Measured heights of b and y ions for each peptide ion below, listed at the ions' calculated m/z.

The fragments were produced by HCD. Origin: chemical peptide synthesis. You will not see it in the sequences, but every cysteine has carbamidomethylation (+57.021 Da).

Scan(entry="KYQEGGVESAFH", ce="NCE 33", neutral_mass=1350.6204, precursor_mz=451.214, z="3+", mz_array=[156.077, 187.595, 210.616, 231.111, 275.137, 292.166, 295.632, 303.145, 303.648, 332.158, 345.166, 374.182, 420.224, 446.214, 461.214, 549.267, 590.257, 606.288, 663.310, 689.325, 746.347, 762.378, 803.368, 891.421], intensity_array=[100.0, 1.1, 0.2, 3.9, 3.9, 3.4, 0.2, 27.9, 3.5, 1.1, 0.4, 10.9, 5.1, 0.2, 17.0, 2.6, 12.6, 2.0, 15.3, 0.6, 0.6, 4.2, 0.2, 0.3], annotation=["y1", "y3++", "b3++", "y4++", "b4++", "b2", "y5++", "y2", "b5++", "b6++", "y6++", "y3", "b3", "b8++", "y4", "b4", "y5", "b5", "b6", "y6", "y7", "b7", "y8", "b8"])

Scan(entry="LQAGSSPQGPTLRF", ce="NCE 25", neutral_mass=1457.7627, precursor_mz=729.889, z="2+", mz_array=[242.150, 313.187, 322.187, 370.208, 435.271, 457.241, 458.256, 501.772, 536.319, 544.273, 545.288, 573.799, 609.317, 633.372, 641.325, 647.349, 673.347, 690.393, 769.384, 818.452, 826.405, 915.505, 1002.537, 1024.506, 1089.569, 1137.590, 1146.590, 1217.627, 1345.686], intensity_array=[100.0, 31.5, 12.4, 8.6, 3.3, 7.9, 10.8, 2.9, 1.3, 16.8, 3.2, 1.0, 34.9, 12.0, 1.0, 10.0, 16.0, 29.4, 7.2, 3.9, 3.3, 79.4, 25.5, 1.5, 12.8, 2.5, 35.3, 84.7, 0.2], annotation=["b2", "b3", "y2", "b4", "y3", "b5", "y8++", "y9++", "y4", "b6", "y10++", "y11++", "y12++", "y5", "b7", "b13++", "y13++", "y6", "b8", "y7", "b9", "y8", "y9", "b11", "y10", "b12", "y11", "y12", "y13"])

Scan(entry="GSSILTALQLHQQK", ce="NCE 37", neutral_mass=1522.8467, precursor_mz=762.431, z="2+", mz_array=[147.113, 275.171, 345.177, 540.289, 653.373, 781.432, 894.516, 965.553, 1066.600, 1179.684], intensity_array=[48.7, 14.5, 17.1, 86.8, 37.9, 17.8, 42.6, 53.9, 100.0, 45.2], annotation=["y1", "y2", "b4", "y4", "y5", "y6", "y7", "y8", "y9", "y10"])

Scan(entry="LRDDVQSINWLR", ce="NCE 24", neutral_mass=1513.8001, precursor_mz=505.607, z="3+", mz_array=[175.119, 250.627, 270.192, 288.203, 294.666, 300.161, 351.208, 364.190, 394.724, 407.706, 458.754, 464.248, 474.282, 500.246, 521.270, 588.325, 599.315, 614.309, 701.409, 727.373, 788.441, 814.405, 916.500, 927.489, 1041.532], intensity_array=[6.1, 3.3, 1.2, 8.7, 2.4, 4.1, 3.2, 11.9, 2.3, 12.4, 1.4, 1.4, 22.1, 22.4, 1.9, 100.0, 42.0, 0.9, 16.2, 17.8, 49.5, 26.5, 3.3, 3.7, 1.5], annotation=["y1", "b4++", "b2", "y2", "y4++", "b5++", "y5++", "b6++", "y6++", "b7++", "y7++", "b8++", "y3", "b4", "b9++", "y4", "b5", "b10++", "y5", "b6", "y6", "b7", "y7", "b8", "b9"])

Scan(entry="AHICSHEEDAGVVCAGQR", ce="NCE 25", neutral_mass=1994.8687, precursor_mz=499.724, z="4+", mz_array=[175.119, 209.103, 216.122, 296.137, 303.178, 322.187, 345.671, 360.199, 403.165, 418.179, 431.236, 469.210, 482.701, 540.214, 575.733, 591.267, 604.243, 653.778, 690.335, 703.312, 706.309, 783.327, 835.352, 1079.421, 1150.458, 1207.480, 1306.548], intensity_array=[1.4, 2.9, 1.8, 12.9, 1.2, 1.1, 10.5, 18.3, 0.7, 0.5, 28.6, 0.5, 1.2, 3.8, 7.1, 47.5, 100.0, 52.8, 8.4, 9.0, 0.3, 0.8, 0.6, 0.3, 0.3, 5.4, 1.3], annotation=["y1", "b2", "y4++", "y5++", "y2", "b3", "y6++", "y3", "b11+++", "b7++", "y4", "b13+++", "b8++", "b9++", "b10++", "y5", "b11++", "b12++", "y6", "b13++", "b6", "b14++", "b7", "b9", "b10", "b11", "b12"])

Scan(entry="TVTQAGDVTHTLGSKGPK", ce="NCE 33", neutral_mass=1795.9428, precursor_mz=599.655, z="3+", mz_array=[147.113, 201.123, 244.166, 301.187, 302.171, 429.282, 462.767, 513.291, 562.825, 573.336, 620.338, 648.849, 684.367, 686.420, 748.397, 777.400, 787.467, 798.921, 924.526, 1025.574, 1296.691, 1367.728], intensity_array=[23.3, 58.4, 14.4, 24.7, 4.6, 5.8, 7.1, 6.4, 11.2, 15.0, 5.6, 37.8, 71.5, 14.8, 7.3, 9.3, 23.0, 100.0, 21.7, 16.1, 11.5, 9.5], annotation=["y1", "b2", "y2", "y3", "b3", "y4", "y9++", "y10++", "y11++", "y6", "y12++", "y13++", "y14++", "y7", "y15++", "b16++", "y8", "y16++", "y9", "y10", "y13", "y14"])

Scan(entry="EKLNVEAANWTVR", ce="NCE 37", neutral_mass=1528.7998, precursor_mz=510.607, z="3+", mz_array=[175.119, 258.145, 274.187, 281.161, 371.229, 375.235, 485.272, 561.314, 578.293, 584.340, 675.357, 678.351, 713.383, 746.394, 784.420, 817.432, 855.457, 946.474, 969.500], intensity_array=[52.9, 10.6, 32.8, 2.0, 10.8, 100.0, 12.3, 94.5, 4.2, 14.9, 90.2, 4.8, 10.3, 45.1, 9.4, 56.4, 3.2, 8.7, 2.9], annotation=["y1", "b2", "y2", "y4++", "b3", "y3", "b4", "y4", "b10++", "b5", "y5", "b12++", "b6", "y6", "b7", "y7", "b8", "y8", "b9"])

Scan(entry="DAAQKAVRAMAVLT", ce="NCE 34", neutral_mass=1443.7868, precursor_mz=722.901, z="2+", mz_array=[120.066, 187.071, 233.150, 258.108, 332.218, 386.167, 403.255, 420.738, 456.257, 521.777, 534.296, 557.295, 585.299, 594.350, 605.333, 606.830, 629.869, 663.372, 665.387, 684.367, 761.434, 840.469, 860.502, 911.506, 931.539, 1042.546, 1059.634, 1113.583, 1187.693, 1212.652, 1258.730], intensity_array=[17.5, 93.4, 48.8, 57.0, 1.1, 18.4, 0.5, 11.6, 16.6, 30.6, 1.2, 100.0, 10.5, 1.0, 1.2, 54.9, 1.4, 12.4, 1.8, 4.4, 9.3, 5.0, 12.4, 3.4, 34.5, 5.5, 23.6, 19.8, 4.3, 13.2, 0.6], annotation=["y1", "b2", "y2", "b3", "y3", "b4", "y4", "b8++", "b9++", "b10++", "y5", "b11++", "b6", "y11++", "y6", "b12++", "y12++", "b13++", "y13++", "b7", "y7", "b8", "y8", "b9", "y9", "b10", "y10", "b11", "y11", "b12", "y12"])

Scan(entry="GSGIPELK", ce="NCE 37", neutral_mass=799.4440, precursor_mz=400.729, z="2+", mz_array=[145.061, 147.113, 202.082, 243.650, 260.197, 389.239, 486.292, 599.376, 656.398], intensity_array=[19.8, 33.3, 4.6, 7.6, 94.1, 13.0, 100.0, 2.4, 5.0], annotation=["b2", "y1", "b3", "y4++", "y2", "y3", "y4", "y5", "y6"])

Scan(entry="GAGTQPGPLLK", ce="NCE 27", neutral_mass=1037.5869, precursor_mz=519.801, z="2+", mz_array=[129.066, 147.113, 186.087, 260.197, 264.181, 287.135, 312.708, 373.281, 376.737, 415.194, 427.261, 455.771, 470.334, 491.290, 512.246, 527.355, 569.268, 624.408, 752.466, 779.405, 853.514, 892.489, 910.536], intensity_array=[5.6, 6.5, 3.9, 3.8, 0.2, 13.8, 0.5, 0.4, 1.8, 10.1, 1.7, 2.4, 3.3, 0.7, 0.6, 4.8, 0.5, 100.0, 7.1, 1.0, 2.1, 2.4, 7.4], annotation=["b2", "y1", "b3", "y2", "y5++", "b4", "y6++", "y3", "y7++", "b5", "y8++", "y9++", "y4", "y10++", "b6", "y5", "b7", "y6", "y7", "b9", "y8", "b10", "y9"])

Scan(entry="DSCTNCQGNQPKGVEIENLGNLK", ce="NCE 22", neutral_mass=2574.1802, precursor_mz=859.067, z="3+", mz_array=[147.113, 203.066, 363.097, 431.261, 464.145, 578.188, 657.375, 658.388, 705.901, 738.218, 769.930, 773.822, 826.952, 855.463, 900.515, 999.507, 1029.557, 1056.529, 1107.053, 1165.400], intensity_array=[10.0, 13.4, 23.7, 8.4, 15.6, 13.6, 8.5, 13.8, 100.0, 12.0, 11.9, 8.3, 13.8, 53.3, 12.2, 32.5, 27.8, 50.8, 29.2, 16.3], annotation=["y1", "b2", "b3", "y4", "b4", "b5", "y12++", "y6", "y13++", "b6", "y14++", "b14++", "y15++", "y16++", "y8", "y18++", "y9", "y19++", "y20++", "b10"])

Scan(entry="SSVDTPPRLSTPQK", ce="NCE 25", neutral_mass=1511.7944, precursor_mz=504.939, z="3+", mz_array=[147.113, 175.071, 274.140, 372.224, 512.301, 562.825, 571.296, 620.338, 669.872, 713.388], intensity_array=[9.4, 26.0, 2.3, 3.5, 37.5, 50.3, 2.9, 100.0, 90.4, 10.5], annotation=["y1", "b2", "b3", "y3", "y9++", "y10++", "b11++", "y11++", "y12++", "y13++"])

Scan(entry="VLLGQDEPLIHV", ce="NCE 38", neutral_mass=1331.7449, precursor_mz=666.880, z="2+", mz_array=[118.086, 213.160, 255.145, 326.244, 368.229, 383.265, 481.313, 578.366, 707.409, 822.436, 950.494, 1007.516, 1120.600], intensity_array=[2.5, 74.1, 100.0, 3.5, 21.2, 1.4, 2.8, 46.3, 5.3, 11.1, 1.2, 25.4, 9.9], annotation=["y1", "b2", "y2", "b3", "y3", "b4", "y4", "y5", "y6", "y7", "y8", "y9", "y10"])